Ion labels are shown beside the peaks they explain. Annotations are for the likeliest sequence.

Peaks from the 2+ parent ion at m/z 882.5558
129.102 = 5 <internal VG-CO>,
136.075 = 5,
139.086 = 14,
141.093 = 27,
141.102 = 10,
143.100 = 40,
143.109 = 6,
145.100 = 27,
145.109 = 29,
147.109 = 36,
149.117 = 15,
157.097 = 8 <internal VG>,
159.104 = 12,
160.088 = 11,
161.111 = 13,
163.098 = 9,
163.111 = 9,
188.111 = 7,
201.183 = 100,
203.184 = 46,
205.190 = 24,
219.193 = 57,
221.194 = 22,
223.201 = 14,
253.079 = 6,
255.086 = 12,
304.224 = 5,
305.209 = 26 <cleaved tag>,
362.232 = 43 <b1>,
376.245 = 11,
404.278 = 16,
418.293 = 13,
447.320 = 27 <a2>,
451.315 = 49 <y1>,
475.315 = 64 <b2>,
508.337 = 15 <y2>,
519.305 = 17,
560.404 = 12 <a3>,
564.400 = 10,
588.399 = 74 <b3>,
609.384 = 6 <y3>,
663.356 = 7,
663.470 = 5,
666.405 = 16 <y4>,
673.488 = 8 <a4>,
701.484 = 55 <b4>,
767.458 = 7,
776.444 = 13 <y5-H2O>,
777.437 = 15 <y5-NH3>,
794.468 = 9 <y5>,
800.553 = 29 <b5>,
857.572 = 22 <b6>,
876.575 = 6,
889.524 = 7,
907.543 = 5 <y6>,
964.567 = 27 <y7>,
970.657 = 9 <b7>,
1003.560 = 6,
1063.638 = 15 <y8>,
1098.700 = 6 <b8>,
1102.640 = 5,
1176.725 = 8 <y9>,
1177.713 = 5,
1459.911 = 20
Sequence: [iTRAQ8plex]-GLLLVGIQGTGK[iTRAQ8plex]
Confidence in the match: strong
Formula: C66[13C]14H142N20[15N]2O21; Precursor error: -9.1 ppm; Bond coverage: 11 of 11; Species: Microcystis aeruginosa; Neutral mass: 1763.097 Da; Order not fixed by the main ion series: none

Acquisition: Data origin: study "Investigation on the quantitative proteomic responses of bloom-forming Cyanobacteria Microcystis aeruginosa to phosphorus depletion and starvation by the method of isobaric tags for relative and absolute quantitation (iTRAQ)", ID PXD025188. Source species: Microcystis aeruginosa. Recorded for this sample: strain: FACHB-905; material: cells; medium: BG-11 with varied phosphorus; time: 7 days; mixed conditions: phosphorus 5.4 mg/L (2 replicates), 0.054 mg/L (3 replicates), 0 mg/L (3 replicates); fraction: SCX fraction 5. Protease for the digest: trypsin. Spectra from Q Exactive HF, fragmentation method HCD.